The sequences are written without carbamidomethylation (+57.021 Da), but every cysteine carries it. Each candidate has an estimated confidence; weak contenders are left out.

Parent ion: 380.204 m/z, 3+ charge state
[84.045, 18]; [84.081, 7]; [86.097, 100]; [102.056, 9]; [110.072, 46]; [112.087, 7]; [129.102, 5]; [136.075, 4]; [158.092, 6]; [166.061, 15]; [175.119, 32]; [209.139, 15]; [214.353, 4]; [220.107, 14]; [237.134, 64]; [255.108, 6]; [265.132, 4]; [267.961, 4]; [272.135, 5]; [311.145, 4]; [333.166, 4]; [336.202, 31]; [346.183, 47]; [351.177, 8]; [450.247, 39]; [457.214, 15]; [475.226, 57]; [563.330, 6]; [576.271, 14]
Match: VHVNITEGNR
Match probability: 0.99
Mods: none
Calculated mass: 1137.5891 Da
Bonds covered: 7 of 9
Source protein: Large ribosomal subunit protein bL19 (rplS, A0A4Y3QT48)
Protein positions: 29-38
Observed mass: 1137.590 Da
Order not fixed by the main ion series: V1-H2, G8-N9
Fragment annotation:
[84.045, 18] imm E-H2O; [84.081, 7] ?; [86.097, 100] imm L/I; [102.056, 9] imm E; [110.072, 46] imm H; [112.087, 7] imm R-NH3; [129.102, 5] ?; [136.075, 4] ?; [158.092, 6] y1-NH3; [166.061, 15] ?; [175.119, 32] y1; [209.139, 15] a2; [214.353, 4] ?; [220.107, 14] ?; [237.134, 64] b2; [255.108, 6] ?; [265.132, 4] ?; [267.961, 4] ?; [272.135, 5] y2-NH3; [311.145, 4] ?; [333.166, 4] ?; [336.202, 31] b3; [346.183, 47] y3; [351.177, 8] internal-HVN; [450.247, 39] b4; [457.214, 15] y4-H2O; [475.226, 57] y4; [563.330, 6] b5; [576.271, 14] y5

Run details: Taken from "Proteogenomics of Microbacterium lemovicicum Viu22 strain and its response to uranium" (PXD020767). Derived from Microbacterium sp. LEw-1055. Sample details: strain: Viu22. Peptides were produced with trypsin as the protease. Measurements were performed with Q Exactive HF as the instrument.